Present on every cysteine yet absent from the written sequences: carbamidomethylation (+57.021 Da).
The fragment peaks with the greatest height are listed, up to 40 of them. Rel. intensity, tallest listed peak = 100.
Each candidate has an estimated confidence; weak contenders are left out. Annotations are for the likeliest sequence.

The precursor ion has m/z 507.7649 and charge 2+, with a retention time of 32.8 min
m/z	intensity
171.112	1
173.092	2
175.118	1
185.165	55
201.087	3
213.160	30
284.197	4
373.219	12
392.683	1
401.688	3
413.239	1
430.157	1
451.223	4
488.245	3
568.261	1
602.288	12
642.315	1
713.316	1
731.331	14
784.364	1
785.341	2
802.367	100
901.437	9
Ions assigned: y7 = 802.367, a2 = 185.165, b2 = 213.160, y6 = 731.331, y3 = 373.219, y5 = 602.288, y8 = 901.437, b3 = 284.197, y8^2+ = 451.223, y4 = 488.245, AE internal = 201.087, y7^2+ = 401.688, y7-NH3 = 785.341, AE-CO internal = 173.092, VA internal = 171.112, b6 = 642.315, y6-H2O = 713.316, y7-H2O^2+ = 392.683, AEND internal = 430.157, y1 = 175.118, y7-H2O = 784.364, b4 = 413.239
ID: LVAENDPTR 99%
Elemental formula: C42H71N13O16
Calculated monoisotopic mass: 1013.5142 Da
Mass error: +1.1 ppm
Explained intensity: 100%
Bond coverage: 7 of 8
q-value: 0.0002
Protein match: Peptidylprolyl isomerase cyp7 (cyp7, O42941)
Location: 424-432
Measured neutral mass: 1013.515 Da
Order not fixed by the main ion series: P7-T8

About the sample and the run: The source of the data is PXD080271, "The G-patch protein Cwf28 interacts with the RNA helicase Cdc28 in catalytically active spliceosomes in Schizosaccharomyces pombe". Source species: Schizosaccharomyces pombe. Conditions of this sample: strain: h- cwf28-TAP::KanMX4; genotype: Cwf28 C-terminally TAP-tagged; material: tandem affinity purification eluate from cells; treatment: bait: Cwf28-TAP; medium: YE + 5S, 32 °C; extract: tandem affinity purification, tryptic digest. The protease used was trypsin. The mass spectrometer used was LTQ Orbitrap Elite, with HCD as the fragmentation method.